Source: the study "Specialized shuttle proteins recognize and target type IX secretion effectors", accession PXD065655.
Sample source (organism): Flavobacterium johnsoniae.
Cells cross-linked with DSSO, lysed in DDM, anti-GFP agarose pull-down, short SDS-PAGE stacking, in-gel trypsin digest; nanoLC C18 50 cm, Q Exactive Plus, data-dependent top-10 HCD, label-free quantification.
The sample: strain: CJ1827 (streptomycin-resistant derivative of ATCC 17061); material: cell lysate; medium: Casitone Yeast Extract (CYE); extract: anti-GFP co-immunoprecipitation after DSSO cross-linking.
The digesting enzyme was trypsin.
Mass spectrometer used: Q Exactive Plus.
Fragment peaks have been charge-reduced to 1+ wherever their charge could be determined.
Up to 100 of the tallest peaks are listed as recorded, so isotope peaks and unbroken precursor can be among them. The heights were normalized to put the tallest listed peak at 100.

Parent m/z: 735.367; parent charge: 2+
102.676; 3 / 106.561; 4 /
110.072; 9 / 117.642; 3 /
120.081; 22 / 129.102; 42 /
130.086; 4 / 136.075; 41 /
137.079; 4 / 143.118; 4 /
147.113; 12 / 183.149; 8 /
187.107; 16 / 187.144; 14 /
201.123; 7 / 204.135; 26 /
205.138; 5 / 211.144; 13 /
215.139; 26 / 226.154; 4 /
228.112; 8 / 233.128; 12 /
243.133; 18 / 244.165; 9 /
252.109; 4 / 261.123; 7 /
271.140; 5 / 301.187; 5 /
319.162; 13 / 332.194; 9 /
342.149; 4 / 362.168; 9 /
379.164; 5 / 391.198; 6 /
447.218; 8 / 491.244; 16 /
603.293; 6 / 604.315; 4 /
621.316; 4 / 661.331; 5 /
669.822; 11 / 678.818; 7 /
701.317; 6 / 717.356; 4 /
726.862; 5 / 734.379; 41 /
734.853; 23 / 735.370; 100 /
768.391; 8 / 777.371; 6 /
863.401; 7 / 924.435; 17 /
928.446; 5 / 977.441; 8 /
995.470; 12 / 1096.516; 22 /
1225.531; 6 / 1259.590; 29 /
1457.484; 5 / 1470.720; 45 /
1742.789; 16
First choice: LPYTAFANSD[+57.0215]SVK (prob. 0.65)
Observed mass: 1468.719 Da
Marked peaks: 147.113: y1, 777.371: y7, 924.435: y8, 995.470: y9, 1096.516: y10, 1259.590: y11, 678.818: y12++, 211.144: b2, 129.102: y1-H2O, 130.086: y1-NH3, 669.822: y12-H2O++, 183.149: a2, 726.862: p-NH3++, 362.168: internal-PYT, 391.198: internal-TAFA, 120.081: Imm-F, 136.075: Imm-Y, 137.079: Imm-Y isotope